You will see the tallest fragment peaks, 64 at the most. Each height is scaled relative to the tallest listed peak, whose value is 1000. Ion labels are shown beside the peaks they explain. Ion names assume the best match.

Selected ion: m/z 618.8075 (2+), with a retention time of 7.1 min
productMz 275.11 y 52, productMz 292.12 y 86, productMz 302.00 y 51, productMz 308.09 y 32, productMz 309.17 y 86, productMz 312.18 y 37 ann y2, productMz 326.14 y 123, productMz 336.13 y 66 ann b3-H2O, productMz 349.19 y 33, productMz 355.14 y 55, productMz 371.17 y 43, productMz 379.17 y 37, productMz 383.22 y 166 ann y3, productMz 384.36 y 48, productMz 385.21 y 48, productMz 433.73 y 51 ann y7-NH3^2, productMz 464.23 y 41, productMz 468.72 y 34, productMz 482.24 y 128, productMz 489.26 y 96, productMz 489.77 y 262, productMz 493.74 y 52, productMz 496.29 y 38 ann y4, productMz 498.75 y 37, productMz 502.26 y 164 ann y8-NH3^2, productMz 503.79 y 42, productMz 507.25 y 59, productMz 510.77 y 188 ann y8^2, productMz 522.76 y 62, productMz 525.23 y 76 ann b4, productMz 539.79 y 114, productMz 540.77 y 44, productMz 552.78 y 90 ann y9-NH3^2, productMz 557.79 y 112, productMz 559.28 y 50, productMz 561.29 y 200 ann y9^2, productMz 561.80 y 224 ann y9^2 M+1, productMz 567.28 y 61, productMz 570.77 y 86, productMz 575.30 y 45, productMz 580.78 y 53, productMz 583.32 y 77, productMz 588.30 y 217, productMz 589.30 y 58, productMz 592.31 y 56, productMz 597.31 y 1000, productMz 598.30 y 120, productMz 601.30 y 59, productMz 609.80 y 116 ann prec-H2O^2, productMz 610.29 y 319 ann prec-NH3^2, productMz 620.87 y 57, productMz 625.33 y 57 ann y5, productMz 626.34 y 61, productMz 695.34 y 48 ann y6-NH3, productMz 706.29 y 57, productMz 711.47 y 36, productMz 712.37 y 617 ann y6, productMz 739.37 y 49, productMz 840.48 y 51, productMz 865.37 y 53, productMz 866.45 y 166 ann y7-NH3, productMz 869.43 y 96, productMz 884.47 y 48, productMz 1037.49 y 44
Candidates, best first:
* DTHK(+43.01)SEIAHR (favoured, 75%)
* (+43.01)-DTHKSEIAHR (outside chance, 15%)

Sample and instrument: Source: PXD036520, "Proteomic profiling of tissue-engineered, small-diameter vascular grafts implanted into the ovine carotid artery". The biological source of the sample is Ovis aries. Proteins were subjected to digestion with trypsin. Measured on timsTOF Pro.